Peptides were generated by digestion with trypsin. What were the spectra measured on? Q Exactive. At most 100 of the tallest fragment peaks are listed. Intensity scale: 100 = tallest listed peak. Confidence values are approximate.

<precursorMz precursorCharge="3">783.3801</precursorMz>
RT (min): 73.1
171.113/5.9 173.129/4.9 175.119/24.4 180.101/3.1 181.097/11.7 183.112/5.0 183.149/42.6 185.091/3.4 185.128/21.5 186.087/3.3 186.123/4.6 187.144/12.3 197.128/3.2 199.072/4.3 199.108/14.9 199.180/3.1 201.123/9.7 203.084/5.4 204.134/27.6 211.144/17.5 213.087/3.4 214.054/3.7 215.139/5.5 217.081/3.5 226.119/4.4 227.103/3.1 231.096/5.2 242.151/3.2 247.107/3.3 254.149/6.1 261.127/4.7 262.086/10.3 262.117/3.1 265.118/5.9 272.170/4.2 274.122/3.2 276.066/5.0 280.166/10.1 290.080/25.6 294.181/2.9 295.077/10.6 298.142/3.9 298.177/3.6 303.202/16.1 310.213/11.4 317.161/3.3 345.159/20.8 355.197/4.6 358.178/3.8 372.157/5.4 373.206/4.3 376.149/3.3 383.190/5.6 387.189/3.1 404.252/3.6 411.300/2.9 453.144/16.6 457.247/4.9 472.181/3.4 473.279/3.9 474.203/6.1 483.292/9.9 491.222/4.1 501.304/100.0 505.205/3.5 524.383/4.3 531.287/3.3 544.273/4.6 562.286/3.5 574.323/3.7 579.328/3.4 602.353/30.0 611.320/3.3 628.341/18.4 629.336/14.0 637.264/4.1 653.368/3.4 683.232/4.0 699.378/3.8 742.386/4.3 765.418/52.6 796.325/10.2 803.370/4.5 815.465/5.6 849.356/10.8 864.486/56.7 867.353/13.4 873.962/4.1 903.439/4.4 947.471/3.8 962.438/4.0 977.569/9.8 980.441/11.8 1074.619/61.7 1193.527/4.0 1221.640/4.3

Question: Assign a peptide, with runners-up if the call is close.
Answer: ALC(cam)EYTELM(ox)M(ox)PIVYTPTVGK (99%)

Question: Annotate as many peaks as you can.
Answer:
| m/z | ion |
|---|---|
| 204.134 | y2 |
| 303.202 | y3 |
| 404.252 | y4 |
| 501.304 | y5 |
| 602.353 | y6 |
| 765.418 | y7 |
| 864.486 | y8 |
| 977.569 | y9 |
| 1074.619 | y10 |
| 1221.640 | y11 |
| 185.128 | b2 |
| 345.159 | b3 |
| 474.203 | b4 |
| 637.264 | b5 |
| 867.353 | b7 |
| 980.441 | b8 |
| 186.123 | y2-H2O |
| 483.292 | y5-H2O |
| 242.151 | y5-H2O 2+ |
| 849.356 | b7-H2O |
| 962.438 | b8-H2O |
| 317.161 | a3 |
| 171.113 | internal TP-CO |
| 173.129 | internal TV-CO |
| 181.097 | internal TP-H2O |
| 183.112 | internal TV-H2O |
| 183.149 | internal PI-CO |
| 199.108 | internal TP |
| 201.123 | internal TV |
| 211.144 | internal PI |
| 213.087 | internal TE-H2O |
| 231.096 | internal TE |
| 247.107 | internal YT-H2O |
| 261.127 | internal LM(ox) |
| 262.086 | internal C(cam)E-CO |
| 265.118 | internal YT |
| 274.122 | internal LC(cam) |
| 280.166 | internal PTV-H2O |
| 290.080 | internal C(cam)E |
| 295.077 | internal M(ox)M(ox) |
| 298.177 | internal PTV |
| 310.213 | internal PIV |
| 355.197 | internal PTVG |
| 358.178 | internal M(ox)PI |
| 453.144 | internal C(cam)EY |
| 457.247 | internal M(ox)PIV |
| 473.279 | internal PIVY |
| 574.323 | internal PIVYT |